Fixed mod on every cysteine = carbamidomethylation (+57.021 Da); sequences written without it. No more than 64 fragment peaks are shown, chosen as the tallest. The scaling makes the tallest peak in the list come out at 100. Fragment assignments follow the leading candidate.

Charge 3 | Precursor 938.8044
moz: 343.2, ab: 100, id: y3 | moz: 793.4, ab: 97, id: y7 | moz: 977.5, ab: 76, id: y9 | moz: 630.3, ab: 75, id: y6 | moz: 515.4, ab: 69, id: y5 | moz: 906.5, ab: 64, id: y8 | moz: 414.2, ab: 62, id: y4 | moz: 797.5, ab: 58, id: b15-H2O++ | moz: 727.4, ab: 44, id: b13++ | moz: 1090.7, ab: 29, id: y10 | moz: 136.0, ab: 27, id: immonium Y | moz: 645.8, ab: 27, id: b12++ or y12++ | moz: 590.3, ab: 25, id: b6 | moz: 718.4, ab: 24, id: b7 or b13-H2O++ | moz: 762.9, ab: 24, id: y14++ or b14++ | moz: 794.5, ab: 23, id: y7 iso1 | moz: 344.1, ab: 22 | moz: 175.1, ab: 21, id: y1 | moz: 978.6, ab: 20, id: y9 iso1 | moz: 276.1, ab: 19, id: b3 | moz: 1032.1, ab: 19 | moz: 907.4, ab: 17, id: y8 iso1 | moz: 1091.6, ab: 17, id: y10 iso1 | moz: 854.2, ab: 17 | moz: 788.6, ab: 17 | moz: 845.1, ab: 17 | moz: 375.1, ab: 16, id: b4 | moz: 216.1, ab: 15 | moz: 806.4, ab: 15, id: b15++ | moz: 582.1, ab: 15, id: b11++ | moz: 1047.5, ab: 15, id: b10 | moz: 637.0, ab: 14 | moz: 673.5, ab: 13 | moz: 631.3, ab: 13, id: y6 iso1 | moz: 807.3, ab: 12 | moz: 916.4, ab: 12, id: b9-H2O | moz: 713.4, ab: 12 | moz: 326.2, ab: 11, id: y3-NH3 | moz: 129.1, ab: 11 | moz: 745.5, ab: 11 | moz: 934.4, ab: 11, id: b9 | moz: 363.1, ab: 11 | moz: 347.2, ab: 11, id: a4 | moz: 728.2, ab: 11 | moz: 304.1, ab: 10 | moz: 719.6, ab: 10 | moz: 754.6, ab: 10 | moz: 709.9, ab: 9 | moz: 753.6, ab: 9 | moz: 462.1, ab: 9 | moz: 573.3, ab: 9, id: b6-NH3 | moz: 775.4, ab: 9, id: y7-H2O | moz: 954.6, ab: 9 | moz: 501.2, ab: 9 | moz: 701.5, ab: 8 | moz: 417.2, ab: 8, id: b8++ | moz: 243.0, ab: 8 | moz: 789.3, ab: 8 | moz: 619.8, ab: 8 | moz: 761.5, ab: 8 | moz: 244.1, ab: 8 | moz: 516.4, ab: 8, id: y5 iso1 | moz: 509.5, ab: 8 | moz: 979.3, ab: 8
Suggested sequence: SGMVSKQDTLDQYASILALYDTAPAR
Probability: 0.99
Mass error: +0.3 ppm | Explained intensity: 76% | Backbone bonds with an ion: 18 of 25 | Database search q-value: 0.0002

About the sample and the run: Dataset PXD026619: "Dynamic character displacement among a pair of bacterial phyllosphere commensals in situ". Species listed for the study: Rhizobium sp. Leaf68 and Sphingomonas sp. Leaf257. The enzyme used for digestion was trypsin. Precursors were fragmented using HCD; instrument: Orbitrap Fusion. The fragment scans are low resolution (about ±0.5 m/z).